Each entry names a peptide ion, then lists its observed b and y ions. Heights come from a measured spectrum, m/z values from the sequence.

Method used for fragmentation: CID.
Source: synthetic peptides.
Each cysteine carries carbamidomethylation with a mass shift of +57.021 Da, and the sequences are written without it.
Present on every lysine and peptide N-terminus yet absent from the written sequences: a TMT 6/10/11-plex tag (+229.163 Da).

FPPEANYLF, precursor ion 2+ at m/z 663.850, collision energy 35
279.170 33 y2
377.239 44 b1
571.344 11 b3
627.314 11 y5
700.387 11 b4
885.467 44 b6
950.462 56 y8
1048.530 100 b7
1161.614 11 b8

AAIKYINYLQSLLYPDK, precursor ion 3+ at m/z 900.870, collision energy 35
294.681 1 y3++
301.207 1 b1
372.244 1 b2
376.276 34 y1
421.797 2 b4++
485.328 2 b3
489.297 2 y6++
491.303 4 y2
503.328 2 b5++
532.813 5 y7++
559.871 6 b6++
588.355 85 y3
616.892 9 b7++
698.424 18 b8++
734.916 1 y10++
751.419 67 y4
754.966 29 b9++
791.938 2 y11++
818.995 56 b10++
842.586 5 b4
848.480 5 y12++
862.511 30 b11++
864.503 52 y5
919.053 36 b12++
930.011 1 y13++
975.595 100 b13++
977.587 10 y6
1005.650 2 b5
1057.127 61 b14++
1064.619 14 y7
1108.640 4 y14++
1118.734 4 b6
1163.167 9 b16++
1165.182 2 y15++
1192.677 8 y8
1200.701 2 y16++
1232.777 5 b7
1305.762 3 y9
1395.840 2 b8
1468.825 1 y10
1508.924 3 b9
1582.868 2 y11
1636.983 1 b10
1950.183 1 b13

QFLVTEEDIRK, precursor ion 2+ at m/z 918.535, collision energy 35
358.229 8 b1
376.276 12 y1
505.297 11 b2
532.377 3 y2
618.381 18 b3
645.461 100 y3
717.450 19 b4
730.901 8 b10++
739.924 8 y10++
760.488 9 y4
818.497 7 b5
889.530 10 y5
947.540 8 b6
1018.573 5 y6
1076.583 8 b7
1119.621 21 y7
1191.609 86 b8
1218.689 13 y8
1304.694 3 b9
1331.773 9 y9
1460.795 8 b10
1478.842 14 y10

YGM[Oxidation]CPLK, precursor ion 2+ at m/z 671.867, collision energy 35
376.276 46 y1
393.234 41 b1
450.255 20 b2
489.360 5 y2
586.413 92 y3
597.290 100 b3
746.443 43 y4
757.321 26 b4
854.374 1 b5
893.479 8 y5
950.500 35 y6
967.458 24 b6